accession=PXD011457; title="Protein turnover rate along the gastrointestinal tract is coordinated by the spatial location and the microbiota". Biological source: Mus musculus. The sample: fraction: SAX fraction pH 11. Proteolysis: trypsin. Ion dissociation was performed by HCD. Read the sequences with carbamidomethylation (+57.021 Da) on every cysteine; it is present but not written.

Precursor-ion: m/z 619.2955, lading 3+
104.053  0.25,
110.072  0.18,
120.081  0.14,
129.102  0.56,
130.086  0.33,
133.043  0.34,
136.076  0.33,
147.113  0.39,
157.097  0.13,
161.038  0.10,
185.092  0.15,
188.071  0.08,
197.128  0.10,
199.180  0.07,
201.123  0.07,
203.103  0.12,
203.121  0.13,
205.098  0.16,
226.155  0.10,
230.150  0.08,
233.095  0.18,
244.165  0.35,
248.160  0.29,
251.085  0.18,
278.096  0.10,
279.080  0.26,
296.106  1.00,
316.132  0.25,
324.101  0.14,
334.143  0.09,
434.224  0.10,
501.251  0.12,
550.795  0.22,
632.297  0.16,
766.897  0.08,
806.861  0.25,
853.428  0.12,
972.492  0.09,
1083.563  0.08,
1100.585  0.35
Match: CYTTMVPLRYHGETK (90%)
Molecular formula: C81H126N22O24S2; Calculated mass: 1854.8757 Da; Precursor mass error: -5.9 ppm; Cleavages seen: 5 of 14; From protein: Immunoglobulin J chain (Jchain, P01592); Taxon: Mus musculus; Observed mass: 1854.865 Da; Residues whose order the peaks leave open: C1-Y2, T3-V6, P7-H11, G12-E13
Fragment assignments: 104.053 imm(M), 110.072 imm(H), 129.102 y1-H2O, 130.086 y1-NH3, 133.043 a1, 136.076 imm(Y), 147.113 y1, 185.092 int. TT-H2O, 197.128 int. VP, 203.103 int. TT, 230.150 y2-H2O, 233.095 int. TM, 248.160 y2, 296.106 a2, 316.132 int. TTM-H2O, 324.101 b2, 334.143 int. TTM, 434.224 y4, 550.795 y9²⁺, 766.897 y13²⁺, 1083.563 y9-NH3, 1100.585 y9